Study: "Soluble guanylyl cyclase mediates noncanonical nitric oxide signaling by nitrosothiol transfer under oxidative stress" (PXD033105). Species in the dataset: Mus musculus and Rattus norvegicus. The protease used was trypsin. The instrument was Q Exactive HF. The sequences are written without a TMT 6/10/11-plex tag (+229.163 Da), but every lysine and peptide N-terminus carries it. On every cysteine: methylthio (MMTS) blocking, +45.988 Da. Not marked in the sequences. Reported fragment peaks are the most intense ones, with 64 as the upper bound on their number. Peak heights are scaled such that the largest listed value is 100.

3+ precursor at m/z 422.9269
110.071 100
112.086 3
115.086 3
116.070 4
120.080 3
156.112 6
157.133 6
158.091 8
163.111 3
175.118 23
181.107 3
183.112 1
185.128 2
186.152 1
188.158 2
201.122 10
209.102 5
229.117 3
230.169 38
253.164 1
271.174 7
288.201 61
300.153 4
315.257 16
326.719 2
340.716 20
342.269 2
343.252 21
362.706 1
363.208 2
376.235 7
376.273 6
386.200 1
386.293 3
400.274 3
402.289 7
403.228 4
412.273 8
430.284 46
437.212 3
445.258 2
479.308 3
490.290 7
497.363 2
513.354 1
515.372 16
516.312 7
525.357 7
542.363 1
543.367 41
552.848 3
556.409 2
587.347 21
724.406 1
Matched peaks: 175.118 -> y1 +R, 288.201 -> y2 +L, 403.228 -> y3 +D, 516.312 -> y4 +I, 587.347 -> y5 +A, 724.406 -> y6 +H, 362.706 -> y6²⁺, 343.252 -> b1 +I, 430.284 -> b2 +S, 543.367 -> b3 +L, 340.716 -> b4²⁺ +H, 376.235 -> b5²⁺ +A, 490.290 -> b7²⁺ +ID, 158.091 -> y1-NH3, 271.174 -> y2-NH3, 386.200 -> y3-NH3, 412.273 -> b2-H2O, 525.357 -> b3-H2O, 315.257 -> a1, 402.289 -> a2, 515.372 -> a3, 157.133 -> internal AI-CO, 181.107 -> internal HA-CO, 183.112 -> internal SL-H2O, 185.128 -> internal AI, 201.122 -> internal SL, 209.102 -> internal HA, 229.117 -> internal ID, 300.153 -> internal AID, 437.212 -> internal HAID, 110.071 -> imm H, 112.086 -> imm R-NH3, 230.169 -> cleaved tag
Candidate: ISLHAIDLR
Reliability: 0.99
Runners-up: none
Modified residues: only the fixed ones | Monoisotopic mass: 1265.7659 Da | Mass error: -5.5 ppm | Share of listed intensity explained: 90% | Bond coverage: 8 of 8 | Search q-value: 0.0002 | Neutral mass: 1265.759 Da